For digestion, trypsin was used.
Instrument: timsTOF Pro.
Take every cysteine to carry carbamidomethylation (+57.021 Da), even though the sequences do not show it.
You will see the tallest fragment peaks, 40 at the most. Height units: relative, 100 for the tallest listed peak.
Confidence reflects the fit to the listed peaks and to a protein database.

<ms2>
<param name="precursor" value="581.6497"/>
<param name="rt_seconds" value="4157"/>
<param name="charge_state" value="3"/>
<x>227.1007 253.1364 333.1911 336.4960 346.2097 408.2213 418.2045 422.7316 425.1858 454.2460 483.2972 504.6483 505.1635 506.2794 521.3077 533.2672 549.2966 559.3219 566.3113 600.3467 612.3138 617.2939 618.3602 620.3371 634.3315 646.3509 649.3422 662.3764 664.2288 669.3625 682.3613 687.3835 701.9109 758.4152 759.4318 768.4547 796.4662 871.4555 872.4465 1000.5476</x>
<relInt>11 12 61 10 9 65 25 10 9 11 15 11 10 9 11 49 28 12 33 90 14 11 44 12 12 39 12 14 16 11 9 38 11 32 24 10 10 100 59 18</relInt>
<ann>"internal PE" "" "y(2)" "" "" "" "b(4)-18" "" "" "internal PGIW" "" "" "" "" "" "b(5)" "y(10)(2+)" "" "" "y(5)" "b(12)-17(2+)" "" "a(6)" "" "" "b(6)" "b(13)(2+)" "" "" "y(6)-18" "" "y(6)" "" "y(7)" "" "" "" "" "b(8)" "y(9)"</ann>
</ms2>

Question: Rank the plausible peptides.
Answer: SGKYPIPEIASPGIWK, probability 0.99

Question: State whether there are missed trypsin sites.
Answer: 1 left uncut: after K3.

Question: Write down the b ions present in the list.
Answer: b5, b6, b8 and b13.

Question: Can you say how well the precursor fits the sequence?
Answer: The calculated value is m/z 581.6540, and the resulting error is -7.5 ppm.

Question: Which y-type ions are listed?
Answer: y2, y5, y6, y7, y9 and y10.